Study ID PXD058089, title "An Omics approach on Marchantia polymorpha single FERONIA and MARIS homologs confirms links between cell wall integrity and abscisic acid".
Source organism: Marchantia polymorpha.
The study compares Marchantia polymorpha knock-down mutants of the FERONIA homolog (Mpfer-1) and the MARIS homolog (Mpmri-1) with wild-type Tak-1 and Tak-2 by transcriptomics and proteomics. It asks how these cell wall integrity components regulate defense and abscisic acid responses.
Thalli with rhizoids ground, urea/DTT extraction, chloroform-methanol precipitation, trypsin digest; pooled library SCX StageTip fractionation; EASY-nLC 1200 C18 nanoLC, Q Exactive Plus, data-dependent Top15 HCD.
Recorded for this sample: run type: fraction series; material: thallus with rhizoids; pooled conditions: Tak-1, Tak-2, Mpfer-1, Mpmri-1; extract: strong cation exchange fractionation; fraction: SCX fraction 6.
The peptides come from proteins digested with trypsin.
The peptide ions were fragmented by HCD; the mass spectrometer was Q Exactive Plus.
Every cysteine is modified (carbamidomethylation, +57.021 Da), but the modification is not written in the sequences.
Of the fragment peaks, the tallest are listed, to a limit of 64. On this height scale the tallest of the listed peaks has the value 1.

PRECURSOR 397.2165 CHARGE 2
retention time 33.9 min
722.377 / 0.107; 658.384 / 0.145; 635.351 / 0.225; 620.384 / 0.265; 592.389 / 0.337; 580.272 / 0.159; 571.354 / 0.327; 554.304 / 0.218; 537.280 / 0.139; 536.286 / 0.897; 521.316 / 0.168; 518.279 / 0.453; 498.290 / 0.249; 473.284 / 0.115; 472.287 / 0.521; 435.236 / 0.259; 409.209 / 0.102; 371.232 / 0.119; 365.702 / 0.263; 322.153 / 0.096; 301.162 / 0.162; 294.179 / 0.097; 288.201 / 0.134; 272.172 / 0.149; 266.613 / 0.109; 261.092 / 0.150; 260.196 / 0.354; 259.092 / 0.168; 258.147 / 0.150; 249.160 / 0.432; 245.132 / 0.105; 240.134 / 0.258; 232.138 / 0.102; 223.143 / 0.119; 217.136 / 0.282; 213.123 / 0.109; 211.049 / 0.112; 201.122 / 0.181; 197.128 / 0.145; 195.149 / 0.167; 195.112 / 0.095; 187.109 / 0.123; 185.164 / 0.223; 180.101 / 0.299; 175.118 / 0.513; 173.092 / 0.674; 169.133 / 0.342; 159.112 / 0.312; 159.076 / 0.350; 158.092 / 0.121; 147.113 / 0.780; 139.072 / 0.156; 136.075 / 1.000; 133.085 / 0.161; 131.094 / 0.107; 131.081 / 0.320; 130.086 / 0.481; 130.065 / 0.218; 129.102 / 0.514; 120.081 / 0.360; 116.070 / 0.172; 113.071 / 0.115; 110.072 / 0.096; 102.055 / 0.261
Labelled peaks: y4 536.286, y4-CH4SO 472.287, y1 175.118, y4-H2O 518.279, b2 159.076, y5-CH4SO 571.354, a2 131.081, y3 435.236, b3-H2O 240.134, y5 635.351, b3 258.147, y6-CH4SO 658.384, y1-NH3 158.092, y6 722.377, y2 322.153
Candidates:
  ASVTIM[+15.9949]R (0.99)
Elemental formula: C32H60N10O11S | Calculated monoisotopic mass: 792.4164 Da | Explained intensity: 29% | Bond coverage: 6 of 6 | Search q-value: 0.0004 | Order taken from the database: none